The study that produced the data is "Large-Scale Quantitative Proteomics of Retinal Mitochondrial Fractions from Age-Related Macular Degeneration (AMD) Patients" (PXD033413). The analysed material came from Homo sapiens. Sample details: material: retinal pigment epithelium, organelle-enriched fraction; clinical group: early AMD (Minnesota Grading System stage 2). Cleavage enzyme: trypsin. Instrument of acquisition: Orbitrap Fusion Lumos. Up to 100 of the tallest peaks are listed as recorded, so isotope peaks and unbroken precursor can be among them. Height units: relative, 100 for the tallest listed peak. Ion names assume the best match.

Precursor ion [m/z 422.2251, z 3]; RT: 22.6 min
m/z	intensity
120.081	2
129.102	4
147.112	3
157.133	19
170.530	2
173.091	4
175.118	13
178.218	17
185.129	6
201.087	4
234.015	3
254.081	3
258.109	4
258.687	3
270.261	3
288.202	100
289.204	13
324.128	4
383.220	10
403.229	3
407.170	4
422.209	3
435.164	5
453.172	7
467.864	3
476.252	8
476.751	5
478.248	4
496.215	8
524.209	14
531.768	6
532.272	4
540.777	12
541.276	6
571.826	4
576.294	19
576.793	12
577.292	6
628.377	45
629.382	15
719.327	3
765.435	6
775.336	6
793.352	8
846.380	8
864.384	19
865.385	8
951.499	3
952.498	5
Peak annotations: 175.118 = y1, 288.202 = y2, 403.229 = y3, 628.377 = y5, 765.435 = y6, 383.220 = y6^2+, 951.499 = y8, 476.252 = y8^2+, 540.777 = y9^2+, 576.294 = y10^2+, 185.129 = b2, 531.768 = y9-H2O^2+, 157.133 = a2, 173.091 = internal-AE-CO, 201.087 = internal-AE, 258.109 = internal-AEG, 324.128 = internal-GEH, 453.172 = internal-EGEH, 289.204 = y2 isotope, 476.751 = y8^2+ isotope, 532.272 = y9-H2O^2+ isotope, 541.276 = y9^2+ isotope, 576.793 = y10^2+ isotope, 577.292 = y10^2+ 2nd isotope, 629.382 = y5 isotope
Proposed peptide: IAEGEHPKDIR 99%
Molecular formula: C54H89N17O18
Precursor mass error: -2.9 ppm
Matched intensity: 70%
Protein: Dolichyl-diphosphooligosaccharide--protein glycosyltransferase subunit STT3B (STT3B, Q8TCJ2)
Protein positions: 681-691
Taxon: Homo sapiens
Precursor neutral mass: 1263.653 Da
Stretches of unproven order: G4-E5, P7-K8